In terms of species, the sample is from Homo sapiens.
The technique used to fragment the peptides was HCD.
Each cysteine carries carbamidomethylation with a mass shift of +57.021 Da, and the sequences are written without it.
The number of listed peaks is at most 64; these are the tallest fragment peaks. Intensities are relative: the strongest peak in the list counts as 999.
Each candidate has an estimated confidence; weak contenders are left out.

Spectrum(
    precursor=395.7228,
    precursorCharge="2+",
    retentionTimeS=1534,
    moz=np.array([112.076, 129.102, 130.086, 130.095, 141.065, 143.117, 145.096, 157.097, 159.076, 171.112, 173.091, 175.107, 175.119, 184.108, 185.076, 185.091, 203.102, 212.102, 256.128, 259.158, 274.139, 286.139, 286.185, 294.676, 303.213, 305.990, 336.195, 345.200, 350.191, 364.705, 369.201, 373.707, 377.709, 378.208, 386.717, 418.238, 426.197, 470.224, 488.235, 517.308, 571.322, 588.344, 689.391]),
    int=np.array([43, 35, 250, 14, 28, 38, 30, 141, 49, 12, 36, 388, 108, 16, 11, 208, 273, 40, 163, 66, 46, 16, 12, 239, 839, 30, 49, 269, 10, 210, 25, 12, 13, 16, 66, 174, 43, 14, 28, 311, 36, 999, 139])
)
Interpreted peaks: 175.119 is y1 +R, 303.213 is y2 +K, 418.238 is y3 +D, 517.308 is y4 +V, 259.158 is y4^2, 588.344 is y5 +A, 294.676 is y5^2, 689.391 is y6 +T, 345.200 is y6^2, 203.102 is b2 +TT, 274.139 is b3 +A, 488.235 is b5 +VD, 286.185 is y2-NH3, 571.322 is y5-NH3, 336.195 is y6-H2O^2, 185.091 is b2-H2O, 256.128 is b3-H2O, 470.224 is b5-H2O, 175.107 is a2, 386.717 is p-H2O^2, 143.117 is internal-AV-CO, 145.096 is internal-TA-CO, 171.112 is internal-AV, 173.091 is internal-TA, 286.139 is internal-AVD
Call: TTAVDKR, 99%
Modified residues: none
Explained intensity: 82%
Bond coverage: 6 of 6
From protein: Uridine-cytidine kinase-like 1 (UCKL1, Q9NWZ5)
Measured neutral mass: 789.431 Da
Residues the ladder does not order: none